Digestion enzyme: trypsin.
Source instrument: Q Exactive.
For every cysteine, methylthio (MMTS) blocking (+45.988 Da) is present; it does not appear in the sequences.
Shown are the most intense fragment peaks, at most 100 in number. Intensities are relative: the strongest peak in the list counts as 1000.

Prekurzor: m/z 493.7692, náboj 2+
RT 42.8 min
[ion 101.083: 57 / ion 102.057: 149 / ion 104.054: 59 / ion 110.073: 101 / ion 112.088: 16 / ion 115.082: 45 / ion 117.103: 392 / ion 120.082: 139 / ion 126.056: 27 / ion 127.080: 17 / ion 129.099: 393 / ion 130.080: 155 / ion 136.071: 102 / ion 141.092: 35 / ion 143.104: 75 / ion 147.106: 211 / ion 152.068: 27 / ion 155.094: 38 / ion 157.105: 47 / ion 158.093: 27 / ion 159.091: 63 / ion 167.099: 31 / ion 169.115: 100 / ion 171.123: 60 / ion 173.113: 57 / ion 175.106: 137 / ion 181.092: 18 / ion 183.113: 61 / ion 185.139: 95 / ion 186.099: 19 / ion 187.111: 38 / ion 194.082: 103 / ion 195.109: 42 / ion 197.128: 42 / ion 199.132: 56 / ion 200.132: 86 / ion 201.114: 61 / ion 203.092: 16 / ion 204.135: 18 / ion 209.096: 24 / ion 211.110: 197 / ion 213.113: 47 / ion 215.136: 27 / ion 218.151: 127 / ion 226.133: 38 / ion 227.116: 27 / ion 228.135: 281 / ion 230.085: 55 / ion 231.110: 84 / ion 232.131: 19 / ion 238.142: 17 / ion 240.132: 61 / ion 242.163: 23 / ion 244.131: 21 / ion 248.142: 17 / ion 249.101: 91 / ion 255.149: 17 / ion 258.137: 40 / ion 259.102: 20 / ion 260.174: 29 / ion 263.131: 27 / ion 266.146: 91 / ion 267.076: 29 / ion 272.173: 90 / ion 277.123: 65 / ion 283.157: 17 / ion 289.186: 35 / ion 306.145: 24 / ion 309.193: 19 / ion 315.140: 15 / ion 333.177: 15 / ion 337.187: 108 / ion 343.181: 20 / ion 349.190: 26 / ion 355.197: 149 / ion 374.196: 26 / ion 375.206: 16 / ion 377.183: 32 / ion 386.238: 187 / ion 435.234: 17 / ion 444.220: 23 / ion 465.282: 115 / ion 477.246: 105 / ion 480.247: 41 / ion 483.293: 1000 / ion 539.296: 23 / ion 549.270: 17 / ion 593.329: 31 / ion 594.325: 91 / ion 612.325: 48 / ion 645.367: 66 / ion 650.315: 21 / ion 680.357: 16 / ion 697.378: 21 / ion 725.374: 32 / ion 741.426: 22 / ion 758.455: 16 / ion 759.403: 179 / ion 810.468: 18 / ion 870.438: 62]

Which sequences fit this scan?
VQFEPPAAK
Conf.: 0.99

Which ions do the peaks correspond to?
{"imm F": 120.082, "b2-17": 211.110, "y2": 218.151, "b2": 228.135, "internal-PAA": 240.132, "y3": 289.186, "internal-PPAA": 337.187, "b3": 375.206, "y4": 386.238, "y8-18^2": 435.234, "y5": 483.293, "y6-18": 594.325, "y6": 612.325, "y7": 759.403, "y8-17": 870.438}

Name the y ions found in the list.
y2, y3, y4, y5, y6 and y7.

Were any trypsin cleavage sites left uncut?
No, none.

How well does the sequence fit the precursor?
The deviation from the calculated m/z of 493.7689 is +0.6 ppm.

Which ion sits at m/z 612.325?
mz=612.325; ion=y6; description=the last 6 residues (EPPAAK), charge 1+